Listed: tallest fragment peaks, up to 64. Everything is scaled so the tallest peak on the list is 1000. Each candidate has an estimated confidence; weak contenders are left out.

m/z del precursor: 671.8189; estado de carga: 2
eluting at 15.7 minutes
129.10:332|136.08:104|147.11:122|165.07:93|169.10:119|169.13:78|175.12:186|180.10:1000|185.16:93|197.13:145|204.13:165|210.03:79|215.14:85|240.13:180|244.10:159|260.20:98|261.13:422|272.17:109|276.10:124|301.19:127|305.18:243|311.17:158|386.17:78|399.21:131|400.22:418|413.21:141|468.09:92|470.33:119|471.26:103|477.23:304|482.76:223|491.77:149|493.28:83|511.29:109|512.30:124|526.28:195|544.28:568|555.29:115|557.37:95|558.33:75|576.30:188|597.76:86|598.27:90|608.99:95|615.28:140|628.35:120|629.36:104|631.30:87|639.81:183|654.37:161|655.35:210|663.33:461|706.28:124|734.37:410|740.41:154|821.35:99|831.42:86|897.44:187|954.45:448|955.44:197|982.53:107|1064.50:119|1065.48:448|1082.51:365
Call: IM(ox)QGYASVGDTGK
P(correct): 0.99
PTMs: oxidation on M2
Monoisotopic mass: 1341.6235 Da
Mass error: -0.2 ppm
Matched intensity: 40%
Bond coverage: 11 of 12
Measured neutral mass: 1341.623 Da
Fragment assignments:
- y1, 147.11
- y2, 204.13
- y3, 305.18
- y5, 477.23
- y6, 576.30
- y7, 663.33
- y8, 734.37
- y9, 897.44
- y10, 954.45
- y11, 1082.51
- y12 2+, 615.28
- b2, 261.13
- y1-H2O, 129.10
- y11-H2O, 1064.50
- y11-NH3, 1065.48
- b2-CH4SO, 197.13
- precursor-CH4SO 2+, 639.81
- imm Y, 136.08

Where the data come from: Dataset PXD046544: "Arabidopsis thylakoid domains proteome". The analysed material came from Arabidopsis thaliana. Conditions of this sample: strain: Col-0; genotype: wild type; material: thylakoid stroma lamellae fraction. The protease here was trypsin. Instrument: Q Exactive; fragmentation: HCD.